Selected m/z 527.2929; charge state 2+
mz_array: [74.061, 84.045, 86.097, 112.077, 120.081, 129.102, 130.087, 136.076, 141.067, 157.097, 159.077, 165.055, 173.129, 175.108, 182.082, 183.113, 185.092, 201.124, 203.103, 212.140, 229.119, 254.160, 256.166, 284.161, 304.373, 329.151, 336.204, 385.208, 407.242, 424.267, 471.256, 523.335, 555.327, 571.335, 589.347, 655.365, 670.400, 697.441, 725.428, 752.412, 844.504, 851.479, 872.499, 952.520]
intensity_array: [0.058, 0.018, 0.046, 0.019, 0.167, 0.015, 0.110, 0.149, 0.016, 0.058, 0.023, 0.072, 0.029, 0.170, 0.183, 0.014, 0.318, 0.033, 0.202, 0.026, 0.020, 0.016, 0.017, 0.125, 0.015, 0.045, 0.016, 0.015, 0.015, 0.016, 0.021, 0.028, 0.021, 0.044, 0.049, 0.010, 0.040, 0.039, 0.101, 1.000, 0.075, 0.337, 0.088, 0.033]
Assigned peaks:
y1 +Y 182.08
y2 +F 329.15
y5 +RVA 655.37
y6 +P 752.41
y7 +V 851.48
y8 +T 952.52
b2 +TT 203.10
b5 +VPR 555.33
b7 +VA 725.43
b8 +F 872.50
b2-H2O 185.09
b3-H2O 284.16
a1 74.06
a2 175.11
a7 697.44
a8 844.50
int. TV-CO 173.13
int. TV-H2O 183.11
int. TV 201.12
int. PR 254.16
int. PRVA 424.27
int. PRVAF 571.34
Imm-F 120.08
Imm-Y 136.08
Suggested sequence: TTVPRVAFY, 99%
PTMs: none; Chemical formula: C50H76N12O13; Share of listed intensity explained: 84%; Bonds covered: 7 of 8; Protein: C1q-related factor (C1QL1, O75973); Residues: 125-133; Measured neutral mass: 1052.571 Da; Order taken from the database: V6-A7

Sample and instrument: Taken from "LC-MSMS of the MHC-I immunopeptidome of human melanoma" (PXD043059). In terms of species, the sample is from Homo sapiens. No protease was added before measurement. The data come from orbitrap.